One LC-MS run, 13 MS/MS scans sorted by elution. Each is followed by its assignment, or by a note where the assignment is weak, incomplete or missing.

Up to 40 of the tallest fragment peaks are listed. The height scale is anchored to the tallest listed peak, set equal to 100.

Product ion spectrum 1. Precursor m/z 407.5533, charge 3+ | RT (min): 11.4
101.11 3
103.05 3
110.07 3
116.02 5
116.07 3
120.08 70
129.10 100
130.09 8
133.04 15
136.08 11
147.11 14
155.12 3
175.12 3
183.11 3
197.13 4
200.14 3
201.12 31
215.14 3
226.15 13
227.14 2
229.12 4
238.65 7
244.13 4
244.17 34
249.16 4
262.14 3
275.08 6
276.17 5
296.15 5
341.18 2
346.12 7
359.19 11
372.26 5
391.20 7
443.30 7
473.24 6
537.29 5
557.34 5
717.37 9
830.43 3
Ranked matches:
1. FKDIC[Carbamidomethyl]NAKPK (0.99)
Modified residues: carbamidomethylation on C5 | Mass error: -0.2 ppm | Explained intensity: 85%
Assigned peaks: 101.11 = imm(K) | 120.08 = imm(F) | 129.10 = y1-H2O | 130.09 = y1-NH3 | 133.04 = imm(C(cam)) | 147.11 = y1 | 200.14 = internal AK | 201.12 = internal DI-CO | 226.15 = y2-H2O | 227.14 = y2-NH3 | 229.12 = internal DI | 244.13 = b4-NH3^2 | 244.17 = y2 | 275.08 = internal C[Carbamidomethyl]N | 276.17 = b2 | 346.12 = internal C[Carbamidomethyl]NA | 359.19 = y6^2 | 372.26 = y3 | 391.20 = b3 | 443.30 = y4 | 473.24 = y8^2 | 537.29 = y9^2 | 557.34 = y5 | 717.37 = y6

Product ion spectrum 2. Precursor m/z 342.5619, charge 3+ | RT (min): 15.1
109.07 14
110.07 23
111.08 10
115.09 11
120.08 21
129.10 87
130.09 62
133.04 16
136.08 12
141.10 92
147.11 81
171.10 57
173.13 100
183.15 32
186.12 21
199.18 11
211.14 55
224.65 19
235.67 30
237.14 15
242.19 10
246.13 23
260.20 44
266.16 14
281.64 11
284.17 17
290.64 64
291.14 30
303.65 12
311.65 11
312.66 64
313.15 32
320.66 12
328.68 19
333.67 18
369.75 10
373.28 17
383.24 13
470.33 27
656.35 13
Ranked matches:
1. K[Carbamidomethyl]KLEPLIK (0.70)
Assigned peaks: 129.10 = y1-H2O | 130.09 = y1-NH3 | 147.11 = y1 | 235.67 = y4^2 | 242.19 = y2-H2O | 260.20 = y2 | 373.28 = y3 | 470.33 = y4

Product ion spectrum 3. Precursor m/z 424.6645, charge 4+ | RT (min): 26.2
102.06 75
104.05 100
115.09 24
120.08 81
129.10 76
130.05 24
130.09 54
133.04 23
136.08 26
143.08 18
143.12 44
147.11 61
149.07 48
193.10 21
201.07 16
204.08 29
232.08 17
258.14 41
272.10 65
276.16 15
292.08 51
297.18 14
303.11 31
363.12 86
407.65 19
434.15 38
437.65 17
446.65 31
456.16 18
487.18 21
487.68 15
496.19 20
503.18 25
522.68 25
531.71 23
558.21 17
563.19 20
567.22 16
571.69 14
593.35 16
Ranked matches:
1. MC[Carbamidomethyl]AAEAAVSDDNFEK + a potassium ion in place of a proton (+37.956 Da) (site open) (0.90)
Assigned peaks: 102.06 = imm(E) | 104.05 = imm(M) | 115.09 = internal AA-CO | 120.08 = imm(F) | 129.10 = y1-H2O | 130.09 = y1-NH3 | 133.04 = imm(C(cam)) | 143.08 = internal AA | 147.11 = y1 | 204.08 = internal C[Carbamidomethyl]A-CO | 232.08 = internal C[Carbamidomethyl]A | 258.14 = y2-H2O | 276.16 = y2 | 292.08 = b2 | 303.11 = internal C[Carbamidomethyl]AA | 363.12 = b3 | 434.15 = b4 | 437.65 = y7-H2O^2 | 446.65 = y7^2 | 487.18 = y8-H2O^2 | 487.68 = y8-NH3^2 | 496.19 = y8^2 | 531.71 = y9^2 | 563.19 = b5 | 567.22 = y10^2

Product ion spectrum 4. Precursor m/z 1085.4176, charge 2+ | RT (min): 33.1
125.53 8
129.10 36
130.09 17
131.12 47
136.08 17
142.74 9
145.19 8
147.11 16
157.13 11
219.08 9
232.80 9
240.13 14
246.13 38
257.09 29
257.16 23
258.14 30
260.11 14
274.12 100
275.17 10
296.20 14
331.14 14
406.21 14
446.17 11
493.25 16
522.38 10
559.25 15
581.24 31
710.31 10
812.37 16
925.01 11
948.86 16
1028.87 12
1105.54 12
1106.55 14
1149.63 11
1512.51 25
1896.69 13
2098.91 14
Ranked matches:
1. LC[Carbamidomethyl]LGDVC[Carbamidomethyl]TC[Carbamidomethyl]AEESC[Carbamidomethyl]SMQK plus a sodium ion in place of a proton (+21.982 Da), site not determined (0.40)
Assigned peaks: 129.10 = y1-H2O | 130.09 = y1-NH3 | 147.11 = y1 | 219.08 = internal SM | 246.13 = a2 | 257.16 = y2-H2O | 258.14 = y2-NH3 | 260.11 = internal VC[Carbamidomethyl] | 274.12 = b2 | 275.17 = y2 | 331.14 = internal C[Carbamidomethyl]LG | 406.21 = y3 | 446.17 = internal C[Carbamidomethyl]LGD | 493.25 = y4 | 559.25 = b5 | 948.86 = y16^2 | 1028.87 = y17^2 | 1512.51 = y12 | 1896.69 = y16

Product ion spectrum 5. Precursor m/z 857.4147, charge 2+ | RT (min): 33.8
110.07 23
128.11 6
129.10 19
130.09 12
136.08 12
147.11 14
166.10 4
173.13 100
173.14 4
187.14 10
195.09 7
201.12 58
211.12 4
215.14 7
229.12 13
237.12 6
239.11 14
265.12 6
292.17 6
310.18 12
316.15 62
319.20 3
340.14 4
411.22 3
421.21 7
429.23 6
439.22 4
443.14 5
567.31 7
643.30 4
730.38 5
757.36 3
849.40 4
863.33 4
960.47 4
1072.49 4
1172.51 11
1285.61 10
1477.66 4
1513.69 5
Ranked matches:
1. SIDLLD[Dehydrated]DTEYKEYK (0.45)
2. SIDLLDD[Dehydrated]TEYKEYK (0.40)
Same sequence; the site is what is uncertain.
Assigned peaks (best match): 129.10 = y1-H2O | 130.09 = y1-NH3 | 136.08 = imm(Y) | 147.11 = y1 | 173.13 = a2 | 201.12 = b2 | 229.12 = internal ID | 292.17 = y2-H2O | 310.18 = y2 | 316.15 = b3 | 411.22 = b4-H2O | 421.21 = y3-H2O | 429.23 = b4 | 439.22 = y3 | 443.14 = internal D[Dehydrated]DTE | 567.31 = y4 | 643.30 = y10^2 | 730.38 = y5 | 757.36 = y12^2 | 960.47 = y7 | 1172.51 = y9

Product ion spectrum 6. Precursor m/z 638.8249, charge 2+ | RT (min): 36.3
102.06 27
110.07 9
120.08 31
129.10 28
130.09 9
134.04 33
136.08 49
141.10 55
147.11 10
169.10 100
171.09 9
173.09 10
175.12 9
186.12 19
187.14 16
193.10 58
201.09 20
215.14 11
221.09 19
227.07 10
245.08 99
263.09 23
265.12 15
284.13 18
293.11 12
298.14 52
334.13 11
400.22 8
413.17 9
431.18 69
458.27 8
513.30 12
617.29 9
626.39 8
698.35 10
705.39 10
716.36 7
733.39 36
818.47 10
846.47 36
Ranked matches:
1. GYLDK[Carbamidomethyl]VLPAED (0.70)
Assigned peaks: 102.06 = imm(E) | 134.04 = y1 | 136.08 = imm(Y) | 141.10 = internal PA-CO | 169.10 = internal PA | 173.09 = internal AE-CO | 193.10 = a2 | 201.09 = internal AE | 221.09 = b2 | 245.08 = y2-H2O | 263.09 = y2 | 298.14 = internal PAE | 334.13 = y3 | 400.22 = internal DK[Carbamidomethyl]V | 413.17 = y4-H2O | 431.18 = y4 | 513.30 = internal LDK[Carbamidomethyl]V | 617.29 = b5-NH3 | 705.39 = a6 | 716.36 = b6-NH3 | 733.39 = b6 | 818.47 = a7 | 846.47 = b7

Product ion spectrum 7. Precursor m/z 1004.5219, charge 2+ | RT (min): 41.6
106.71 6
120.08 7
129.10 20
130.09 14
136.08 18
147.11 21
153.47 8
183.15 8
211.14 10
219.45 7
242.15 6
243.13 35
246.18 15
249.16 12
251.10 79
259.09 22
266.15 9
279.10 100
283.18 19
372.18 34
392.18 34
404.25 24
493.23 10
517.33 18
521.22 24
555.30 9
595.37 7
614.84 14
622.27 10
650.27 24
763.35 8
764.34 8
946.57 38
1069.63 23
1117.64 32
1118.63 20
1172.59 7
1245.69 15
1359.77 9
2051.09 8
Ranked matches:
1. DYIEELQGNPK[Carbamidomethyl]FLSAVK (0.70)
Assigned peaks: 120.08 = imm(F) | 129.10 = y1-H2O | 130.09 = y1-NH3 | 136.08 = imm(Y) | 147.11 = y1 | 242.15 = internal LQ | 243.13 = internal IE | 246.18 = y2 | 251.10 = a2 | 259.09 = internal EE | 279.10 = b2 | 283.18 = internal PK[Carbamidomethyl] | 372.18 = internal IEE | 392.18 = b3 | 404.25 = y4 | 493.23 = a4 | 517.33 = y5 | 521.22 = b4 | 614.84 = y11-NH3^2 | 622.27 = a5 | 650.27 = b5 | 763.35 = b6 | 946.57 = y8 | 1117.64 = y10 | 1245.69 = y11

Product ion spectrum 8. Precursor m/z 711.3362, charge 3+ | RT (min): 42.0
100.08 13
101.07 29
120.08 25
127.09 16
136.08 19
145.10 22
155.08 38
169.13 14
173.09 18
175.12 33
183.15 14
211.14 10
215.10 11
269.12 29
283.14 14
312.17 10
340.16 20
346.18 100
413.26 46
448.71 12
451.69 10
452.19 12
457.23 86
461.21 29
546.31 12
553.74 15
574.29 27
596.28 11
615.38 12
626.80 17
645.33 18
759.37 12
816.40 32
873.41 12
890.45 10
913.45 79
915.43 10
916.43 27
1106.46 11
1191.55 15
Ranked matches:
1. ATQSSLYEFGIPGNAIDGNR plus a sodium ion in place of a proton (+21.982 Da), site not determined (0.90)
Assigned peaks: 101.07 = imm(Q) | 120.08 = imm(F) | 136.08 = imm(Y) | 145.10 = a2 | 155.08 = b2-H2O | 173.09 = b2 | 175.12 = y1 | 183.15 = internal IP-CO | 211.14 = internal IP | 269.12 = internal PGN | 283.14 = b3-H2O | 340.16 = internal PGNA | 346.18 = y3 | 448.71 = y9-NH3^2 | 457.23 = y9^2 | 461.21 = y4 | 574.29 = y5 | 645.33 = y6 | 759.37 = y7 | 816.40 = y8 | 913.45 = y9 | 916.43 = y17^2

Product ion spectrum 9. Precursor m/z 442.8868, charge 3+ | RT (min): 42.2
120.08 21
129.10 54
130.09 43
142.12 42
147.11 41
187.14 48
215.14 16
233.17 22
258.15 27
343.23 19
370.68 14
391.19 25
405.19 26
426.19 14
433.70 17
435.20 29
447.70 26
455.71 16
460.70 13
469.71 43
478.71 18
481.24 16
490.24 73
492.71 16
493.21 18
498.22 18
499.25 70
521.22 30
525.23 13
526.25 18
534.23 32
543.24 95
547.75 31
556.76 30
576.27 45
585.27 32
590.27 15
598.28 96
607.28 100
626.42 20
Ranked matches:
1. ITDLLSQLEEK, carrying a calcium ion in place of two protons (+37.947 Da) at an undetermined site (0.40)
Assigned peaks: 129.10 = y1-H2O | 130.09 = y1-NH3 | 147.11 = y1 | 187.14 = a2 | 215.14 = b2 | 258.15 = y2-H2O | 405.19 = y10^3 | 433.70 = y7-H2O^2 | 490.24 = y8-H2O^2 | 499.25 = y8^2 | 547.75 = y9-H2O^2 | 556.76 = y9^2 | 598.28 = y10-H2O^2 | 607.28 = y10^2

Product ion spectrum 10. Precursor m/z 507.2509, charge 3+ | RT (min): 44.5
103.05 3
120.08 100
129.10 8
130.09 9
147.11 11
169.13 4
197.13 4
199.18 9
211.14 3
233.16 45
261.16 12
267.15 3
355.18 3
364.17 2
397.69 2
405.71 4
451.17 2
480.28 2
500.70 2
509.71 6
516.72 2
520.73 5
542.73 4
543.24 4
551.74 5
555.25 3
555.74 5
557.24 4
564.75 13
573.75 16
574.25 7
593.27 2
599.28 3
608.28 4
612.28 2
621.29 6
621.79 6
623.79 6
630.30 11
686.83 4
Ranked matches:
1. FIIPVETSDSFVK + a calcium ion in place of two protons (+37.947 Da) (site open) (0.90)
Assigned peaks: 120.08 = imm(F) | 129.10 = y1-H2O | 130.09 = y1-NH3 | 147.11 = y1 | 197.13 = y3^2 | 211.14 = internal IP | 233.16 = a2 | 261.16 = b2 | 480.28 = y4 | 516.72 = y9-NH3^2 | 564.75 = y10-H2O^2 | 573.75 = y10^2 | 621.29 = y11-H2O^2 | 621.79 = y11-NH3^2 | 630.30 = y11^2 | 686.83 = y12^2

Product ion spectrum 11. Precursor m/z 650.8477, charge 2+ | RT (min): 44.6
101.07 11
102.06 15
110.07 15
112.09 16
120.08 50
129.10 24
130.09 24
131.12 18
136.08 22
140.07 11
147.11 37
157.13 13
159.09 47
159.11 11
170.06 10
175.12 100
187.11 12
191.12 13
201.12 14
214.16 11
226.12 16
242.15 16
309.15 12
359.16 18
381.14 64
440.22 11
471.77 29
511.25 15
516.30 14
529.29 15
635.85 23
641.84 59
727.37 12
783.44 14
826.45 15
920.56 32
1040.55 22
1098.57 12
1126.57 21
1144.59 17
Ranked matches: no peptide assigned

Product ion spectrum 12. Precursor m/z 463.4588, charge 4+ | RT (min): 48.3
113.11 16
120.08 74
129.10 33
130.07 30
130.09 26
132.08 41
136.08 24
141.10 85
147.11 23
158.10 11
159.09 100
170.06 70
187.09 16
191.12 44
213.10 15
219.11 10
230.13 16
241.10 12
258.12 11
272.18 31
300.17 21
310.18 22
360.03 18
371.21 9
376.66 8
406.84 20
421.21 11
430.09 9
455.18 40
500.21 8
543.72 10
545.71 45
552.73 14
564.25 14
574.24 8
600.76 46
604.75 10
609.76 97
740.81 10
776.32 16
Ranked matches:
1. IWAFDPNSGLC[Carbamidomethyl]LEYK with a calcium ion in place of two protons (+37.947 Da) (unlocalised) (0.40)
Assigned peaks: 120.08 = imm(F) | 129.10 = y1-H2O | 130.09 = y1-NH3 | 136.08 = imm(Y) | 147.11 = y1 | 159.09 = imm(W) | 191.12 = internal AF-CO | 219.11 = internal AF | 230.13 = internal WA-CO | 258.12 = internal WA | 272.18 = a2 | 300.17 = b2 | 310.18 = y2 | 371.21 = b3 | 552.73 = y9-NH3^2 | 600.76 = y10-H2O^2 | 609.76 = y10^2 | 740.81 = y12^2 | 776.32 = y13^2

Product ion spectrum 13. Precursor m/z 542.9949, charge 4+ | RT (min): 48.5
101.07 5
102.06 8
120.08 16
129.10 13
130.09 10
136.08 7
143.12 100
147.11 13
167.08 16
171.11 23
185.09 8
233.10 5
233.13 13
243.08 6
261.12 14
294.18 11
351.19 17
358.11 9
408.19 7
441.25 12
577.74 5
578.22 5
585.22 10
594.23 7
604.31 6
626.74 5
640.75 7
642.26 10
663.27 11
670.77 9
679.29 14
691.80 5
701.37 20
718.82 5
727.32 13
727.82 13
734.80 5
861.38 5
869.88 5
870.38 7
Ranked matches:
1. GLEMDAVAVTEEGQPYFFK plus a potassium ion in place of a proton (+37.956 Da), site not determined (0.90)
Assigned peaks: 101.07 = imm(Q) | 102.06 = imm(E) | 120.08 = imm(F) | 129.10 = y1-H2O | 130.09 = y1-NH3 | 136.08 = imm(Y) | 143.12 = a2 | 147.11 = y1 | 171.11 = b2 | 233.13 = internal PY-CO | 261.12 = internal PY | 294.18 = y2 | 351.19 = y5^2 | 408.19 = internal PYF | 441.25 = y3 | 604.31 = y4 | 642.26 = y10^2 | 691.80 = y11^2 | 701.37 = y5 | 718.82 = y12-NH3^2 | 727.32 = y12^2 | 727.82 = y12^2+i | 861.38 = y15-NH3^2 | 869.88 = y15^2 | 870.38 = y15^2+i

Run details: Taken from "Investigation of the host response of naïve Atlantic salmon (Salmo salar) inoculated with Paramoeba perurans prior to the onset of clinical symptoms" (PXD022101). Species: Salmo salar. Proteins were proteolysed with trypsin. Fragmentation by HCD; spectra measured on Q Exactive.